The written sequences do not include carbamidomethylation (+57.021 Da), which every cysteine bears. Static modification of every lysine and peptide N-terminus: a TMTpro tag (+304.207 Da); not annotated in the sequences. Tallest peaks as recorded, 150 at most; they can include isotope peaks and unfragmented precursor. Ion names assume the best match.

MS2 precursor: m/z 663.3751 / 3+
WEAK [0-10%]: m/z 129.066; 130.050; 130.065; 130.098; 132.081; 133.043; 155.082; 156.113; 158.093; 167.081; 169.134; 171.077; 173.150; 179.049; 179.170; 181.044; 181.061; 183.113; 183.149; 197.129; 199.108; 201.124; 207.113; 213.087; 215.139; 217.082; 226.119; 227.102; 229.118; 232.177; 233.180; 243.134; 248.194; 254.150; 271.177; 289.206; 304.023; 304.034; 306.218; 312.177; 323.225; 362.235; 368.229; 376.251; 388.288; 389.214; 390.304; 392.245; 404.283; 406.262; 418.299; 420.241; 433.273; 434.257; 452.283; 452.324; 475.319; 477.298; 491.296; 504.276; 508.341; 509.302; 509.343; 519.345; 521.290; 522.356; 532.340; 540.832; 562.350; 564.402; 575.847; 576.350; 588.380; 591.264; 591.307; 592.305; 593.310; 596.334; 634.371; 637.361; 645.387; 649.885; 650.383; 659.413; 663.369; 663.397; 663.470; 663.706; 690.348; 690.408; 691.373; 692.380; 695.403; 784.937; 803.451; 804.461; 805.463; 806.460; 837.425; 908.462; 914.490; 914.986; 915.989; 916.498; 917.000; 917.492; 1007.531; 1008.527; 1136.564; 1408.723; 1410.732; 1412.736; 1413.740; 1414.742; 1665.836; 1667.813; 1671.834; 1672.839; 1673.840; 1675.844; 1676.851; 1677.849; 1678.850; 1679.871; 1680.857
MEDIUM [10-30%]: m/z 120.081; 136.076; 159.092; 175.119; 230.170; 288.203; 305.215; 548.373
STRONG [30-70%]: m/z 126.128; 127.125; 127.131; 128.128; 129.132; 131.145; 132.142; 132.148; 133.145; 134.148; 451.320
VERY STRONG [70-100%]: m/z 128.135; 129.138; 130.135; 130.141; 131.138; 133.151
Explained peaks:
175.119	y1 +R
288.203	y2 +L
504.276	y4 +SE
837.425	y6 +FW
908.462	y7 +A
1007.531	y8 +V
1136.564	y9 +E
784.937	y10 2+ +K
420.241	b1 +D
491.296	b3 2+ +KE
540.832	b4 2+ +V
576.350	b5 2+ +A
649.885	b6 2+ +F
158.093	y1-NH3
271.177	y2-NH3
392.245	a1
120.081	immonium F
159.092	immonium W
305.215	whole tag
126.128	tag reporter
127.125	tag reporter
127.131	tag reporter
128.128	tag reporter
128.135	tag reporter
129.132	tag reporter
129.138	tag reporter
130.135	tag reporter
130.141	tag reporter
131.138	tag reporter
131.145	tag reporter
132.142	tag reporter
132.148	tag reporter
133.145	tag reporter
133.151	tag reporter
134.148	tag reporter
289.206	y2 isotope
306.218	whole tag isotope
650.383	b6 2+ isotope
1008.527	y8 isotope
Candidate sequences:
* DKEVAFWSELR (confidence 0.99)
PTMs: only the fixed ones; Calculated monoisotopic mass: 1987.1024 Da; Mass error: +0.5 ppm; Matched intensity: 77%; Backbone bonds with an ion: 9 of 10; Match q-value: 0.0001; Protein's organism: Rattus norvegicus; Residues the ladder does not order: S8-E9

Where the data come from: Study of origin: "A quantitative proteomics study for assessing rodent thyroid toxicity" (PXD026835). This sample is of Rattus norvegicus origin. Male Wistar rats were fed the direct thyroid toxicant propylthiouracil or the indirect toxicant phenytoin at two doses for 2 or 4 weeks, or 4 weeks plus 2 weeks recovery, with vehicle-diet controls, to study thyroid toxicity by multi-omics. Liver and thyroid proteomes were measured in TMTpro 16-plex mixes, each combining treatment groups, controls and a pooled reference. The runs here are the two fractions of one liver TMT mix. Sample details: strain: Wistar (RjHan:WI), male; material: liver; fraction: 2. enzyme=trypsin. Mass spectrometer Q Exactive HF, fragmentation HCD.